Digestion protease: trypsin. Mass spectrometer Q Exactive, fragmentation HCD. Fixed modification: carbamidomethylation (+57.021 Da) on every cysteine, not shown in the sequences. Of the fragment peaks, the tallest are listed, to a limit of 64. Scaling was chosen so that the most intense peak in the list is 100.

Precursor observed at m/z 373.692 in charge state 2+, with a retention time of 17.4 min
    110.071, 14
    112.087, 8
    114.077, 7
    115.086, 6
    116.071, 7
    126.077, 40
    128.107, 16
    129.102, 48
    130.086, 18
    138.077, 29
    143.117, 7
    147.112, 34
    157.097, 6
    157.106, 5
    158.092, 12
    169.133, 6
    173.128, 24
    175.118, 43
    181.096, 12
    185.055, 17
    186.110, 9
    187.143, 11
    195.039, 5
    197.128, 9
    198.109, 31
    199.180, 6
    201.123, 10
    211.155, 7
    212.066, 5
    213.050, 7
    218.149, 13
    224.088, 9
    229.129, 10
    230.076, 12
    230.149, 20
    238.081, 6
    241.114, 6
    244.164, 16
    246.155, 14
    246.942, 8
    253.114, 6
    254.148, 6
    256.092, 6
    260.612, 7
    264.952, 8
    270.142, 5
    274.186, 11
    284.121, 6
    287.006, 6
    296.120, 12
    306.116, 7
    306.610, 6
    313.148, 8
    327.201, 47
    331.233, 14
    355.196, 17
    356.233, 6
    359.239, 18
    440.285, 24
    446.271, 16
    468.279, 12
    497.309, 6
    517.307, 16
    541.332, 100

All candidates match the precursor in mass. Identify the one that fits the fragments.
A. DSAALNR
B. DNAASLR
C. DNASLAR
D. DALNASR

Answer: C
Looking at matched b and y ions, we get 1 for A, 4 for B, 6 for C and 1 for D.

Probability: 0.98
Assignments: y1 (175.12), y2 (246.16), y3 (359.24), y4 (446.27), y5 (517.31), b2 (230.08), y1-H2O (157.11), y1-NH3 (158.09), y2-NH3 (229.13), b2-H2O (212.07), b2-NH3 (213.05), immonium R-NH3 (112.09)